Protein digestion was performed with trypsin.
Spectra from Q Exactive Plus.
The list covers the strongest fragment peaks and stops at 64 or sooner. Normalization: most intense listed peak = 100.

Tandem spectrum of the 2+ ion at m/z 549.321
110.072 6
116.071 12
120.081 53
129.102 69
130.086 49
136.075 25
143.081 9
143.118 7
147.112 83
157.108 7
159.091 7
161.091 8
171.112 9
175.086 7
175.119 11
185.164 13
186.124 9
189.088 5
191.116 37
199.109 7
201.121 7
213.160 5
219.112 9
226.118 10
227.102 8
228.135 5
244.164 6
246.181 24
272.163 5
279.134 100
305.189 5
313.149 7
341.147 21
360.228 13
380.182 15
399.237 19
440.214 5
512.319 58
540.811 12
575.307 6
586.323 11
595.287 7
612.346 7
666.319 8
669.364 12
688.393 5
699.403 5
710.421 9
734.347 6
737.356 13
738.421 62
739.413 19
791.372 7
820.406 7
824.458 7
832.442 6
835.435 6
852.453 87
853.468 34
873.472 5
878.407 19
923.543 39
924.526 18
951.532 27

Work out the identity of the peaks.
- y1, 147.112
- y2, 246.181
- y3, 360.228
- y5, 586.323
- y6, 699.403
- b3, 399.237
- b4, 512.319
- b5 2+, 305.189
- b6, 738.421
- b7, 852.453
- b8, 951.532
- y1-H2O, 129.102
- y1-NH3, 130.086
- b7-NH3, 835.435
- a6, 710.421
- a7, 824.458
- p-NH3 2+, 540.811
- internal-PEN, 341.147
- internal-PENV, 440.214

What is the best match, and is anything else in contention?
RIELPENVK, probability 99%

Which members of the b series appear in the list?
b3, b4, b5, b6, b7 and b8.